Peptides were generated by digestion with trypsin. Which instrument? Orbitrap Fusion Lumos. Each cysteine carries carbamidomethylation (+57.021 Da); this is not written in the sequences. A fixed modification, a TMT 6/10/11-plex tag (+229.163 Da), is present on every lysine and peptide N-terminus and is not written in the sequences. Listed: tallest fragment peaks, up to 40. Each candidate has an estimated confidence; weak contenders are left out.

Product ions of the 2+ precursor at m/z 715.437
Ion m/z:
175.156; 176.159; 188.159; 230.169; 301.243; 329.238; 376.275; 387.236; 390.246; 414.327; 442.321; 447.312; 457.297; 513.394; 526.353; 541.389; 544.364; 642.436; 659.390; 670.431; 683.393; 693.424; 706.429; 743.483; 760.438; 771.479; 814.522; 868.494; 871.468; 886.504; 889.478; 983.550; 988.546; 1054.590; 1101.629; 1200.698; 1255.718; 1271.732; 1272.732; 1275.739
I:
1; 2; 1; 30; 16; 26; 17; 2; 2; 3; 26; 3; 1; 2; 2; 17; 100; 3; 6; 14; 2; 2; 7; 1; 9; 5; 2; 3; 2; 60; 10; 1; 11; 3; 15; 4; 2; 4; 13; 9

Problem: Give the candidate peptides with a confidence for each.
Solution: VLVETDPAK, almost certain

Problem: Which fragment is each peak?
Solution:
tag ion	230.169
a(1)	301.243
b(1)	329.238
y(1)	376.275
a(2)	414.327
b(2)	442.321
y(2)	447.312
a(3)	513.394
y(3)-H2O	526.353
b(3)	541.389
y(3)	544.364
a(4)	642.436
y(4)	659.390
b(4)	670.431
prec-H2O++	706.429
a(5)	743.483
y(5)	760.438
b(5)	771.479
b(6)-H2O	868.494
y(6)-H2O	871.468
b(6)	886.504
y(6)	889.478
b(7)	983.550
y(7)	988.546
b(8)	1054.590
y(8)	1101.629